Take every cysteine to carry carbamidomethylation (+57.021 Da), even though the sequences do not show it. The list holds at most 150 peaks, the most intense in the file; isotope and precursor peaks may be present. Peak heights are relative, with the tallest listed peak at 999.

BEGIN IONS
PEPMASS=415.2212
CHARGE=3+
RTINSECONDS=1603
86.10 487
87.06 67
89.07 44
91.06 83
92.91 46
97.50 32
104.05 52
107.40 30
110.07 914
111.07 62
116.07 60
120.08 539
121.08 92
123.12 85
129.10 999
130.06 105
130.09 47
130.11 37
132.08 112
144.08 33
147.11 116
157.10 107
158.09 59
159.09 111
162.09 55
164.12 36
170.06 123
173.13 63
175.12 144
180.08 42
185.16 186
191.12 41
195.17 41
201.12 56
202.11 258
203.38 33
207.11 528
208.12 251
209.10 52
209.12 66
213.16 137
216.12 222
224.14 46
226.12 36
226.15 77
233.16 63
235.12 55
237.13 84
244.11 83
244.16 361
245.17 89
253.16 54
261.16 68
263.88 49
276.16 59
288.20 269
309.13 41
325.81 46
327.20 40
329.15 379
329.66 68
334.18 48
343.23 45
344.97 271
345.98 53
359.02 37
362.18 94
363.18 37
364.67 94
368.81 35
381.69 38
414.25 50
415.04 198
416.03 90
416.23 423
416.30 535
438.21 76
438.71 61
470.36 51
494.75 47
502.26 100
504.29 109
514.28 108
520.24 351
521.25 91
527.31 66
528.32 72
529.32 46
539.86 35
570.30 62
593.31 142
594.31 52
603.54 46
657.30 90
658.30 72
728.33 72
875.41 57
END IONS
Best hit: GVVLFAHGSGSGR
Probability: 99%
Alternatives: none in contention
Formula: C54H86N18O16 | Calculated mass: 1242.6469 Da | Error: -4.1 ppm | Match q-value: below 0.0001 | Stretches of unproven order: G1-V2, G8-G12
Explained peaks: 129.10 a2; 110.07 immonium H; 120.08 immonium F; 86.10 immonium L/I; 329.15 y7²⁺; 520.24 y6; 185.16 internal VL-CO; 175.12 y1; 213.16 internal VL; 157.10 b2; 364.67 y8²⁺; 121.08 immonium F 13C; 521.25 y6 13C; 657.30 y7; 438.21 y9²⁺; 728.33 y8; 658.30 y7 13C; 261.16 internal LF; 329.66 y7²⁺ 13C; 233.16 internal LF-CO; 111.07 immonium H 13C; 438.71 y9²⁺ 13C; 158.09 y1-NH3; 875.41 y9; 209.10 internal AH; 494.75 y10²⁺; 130.11 a2 13C

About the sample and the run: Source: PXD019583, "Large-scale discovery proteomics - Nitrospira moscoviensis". The analysed material came from Nitrospira moscoviensis. Experimental condition: run type: fraction series; strain: M-1; genome: NZ_CP011801.1; material: cells; medium: NOB mineral salts medium with nitrite; setting: membrane bioreactor, steady state; extract: soluble protein fraction, high pH reversed-phase fractionated; fraction: high pH fraction 6. For digestion, trypsin was used. The instrument used was Q Exactive.